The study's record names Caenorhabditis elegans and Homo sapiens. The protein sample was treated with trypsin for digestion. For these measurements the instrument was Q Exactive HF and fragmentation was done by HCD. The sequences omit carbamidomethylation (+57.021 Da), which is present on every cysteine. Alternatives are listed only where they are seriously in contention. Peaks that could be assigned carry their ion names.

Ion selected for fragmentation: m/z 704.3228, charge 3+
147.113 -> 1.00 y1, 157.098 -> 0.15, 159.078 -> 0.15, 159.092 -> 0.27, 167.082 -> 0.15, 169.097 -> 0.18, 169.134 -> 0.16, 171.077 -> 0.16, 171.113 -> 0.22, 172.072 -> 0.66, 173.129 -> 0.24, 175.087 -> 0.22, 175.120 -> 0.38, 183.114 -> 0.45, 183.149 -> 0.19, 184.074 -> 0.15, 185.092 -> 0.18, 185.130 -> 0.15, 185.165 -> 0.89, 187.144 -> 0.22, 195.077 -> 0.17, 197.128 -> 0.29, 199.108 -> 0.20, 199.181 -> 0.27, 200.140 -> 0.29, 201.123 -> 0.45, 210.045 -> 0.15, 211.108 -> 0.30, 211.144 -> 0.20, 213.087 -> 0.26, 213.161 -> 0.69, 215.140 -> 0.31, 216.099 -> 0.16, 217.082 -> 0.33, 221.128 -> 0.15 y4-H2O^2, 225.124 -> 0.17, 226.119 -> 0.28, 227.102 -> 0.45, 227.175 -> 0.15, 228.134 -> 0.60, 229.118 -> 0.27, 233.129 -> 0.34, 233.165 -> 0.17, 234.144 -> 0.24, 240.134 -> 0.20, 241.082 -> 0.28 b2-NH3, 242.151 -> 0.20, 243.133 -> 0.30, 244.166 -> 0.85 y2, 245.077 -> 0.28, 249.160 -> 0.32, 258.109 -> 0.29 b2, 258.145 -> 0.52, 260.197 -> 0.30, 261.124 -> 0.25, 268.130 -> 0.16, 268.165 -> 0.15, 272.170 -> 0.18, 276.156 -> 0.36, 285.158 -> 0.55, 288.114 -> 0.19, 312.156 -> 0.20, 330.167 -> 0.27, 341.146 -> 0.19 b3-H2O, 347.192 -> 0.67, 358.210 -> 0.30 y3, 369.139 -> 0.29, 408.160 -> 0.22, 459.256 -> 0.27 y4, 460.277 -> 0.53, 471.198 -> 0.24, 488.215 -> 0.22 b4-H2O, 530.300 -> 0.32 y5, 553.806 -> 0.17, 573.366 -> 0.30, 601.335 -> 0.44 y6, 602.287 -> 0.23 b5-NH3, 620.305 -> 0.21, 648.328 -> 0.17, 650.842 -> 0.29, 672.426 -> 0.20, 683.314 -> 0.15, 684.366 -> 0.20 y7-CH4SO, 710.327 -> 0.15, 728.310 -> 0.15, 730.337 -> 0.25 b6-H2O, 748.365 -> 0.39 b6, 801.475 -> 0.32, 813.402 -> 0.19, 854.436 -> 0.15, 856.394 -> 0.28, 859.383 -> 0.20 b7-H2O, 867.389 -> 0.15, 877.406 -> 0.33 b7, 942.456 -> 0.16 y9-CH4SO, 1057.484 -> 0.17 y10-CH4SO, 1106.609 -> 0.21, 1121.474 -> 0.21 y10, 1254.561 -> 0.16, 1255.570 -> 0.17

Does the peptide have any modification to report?
Yes. To report: oxidation on M12.

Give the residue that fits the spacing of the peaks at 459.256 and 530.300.
That is a gap of 71.044, so it matches alanine (A) (residue mass 71.037).

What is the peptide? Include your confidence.
QETFLEEIDEEM[Oxidation]AATNPK
Probability: 99%

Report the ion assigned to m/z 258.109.
Peak at m/z 258.109, assigned b2: the first 2 residues (QE), charge 1+.

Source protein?
Cytochrome c oxidase assembly factor 3 (coa-3, Q20033, Caenorhabditis elegans), residues 108 to 125.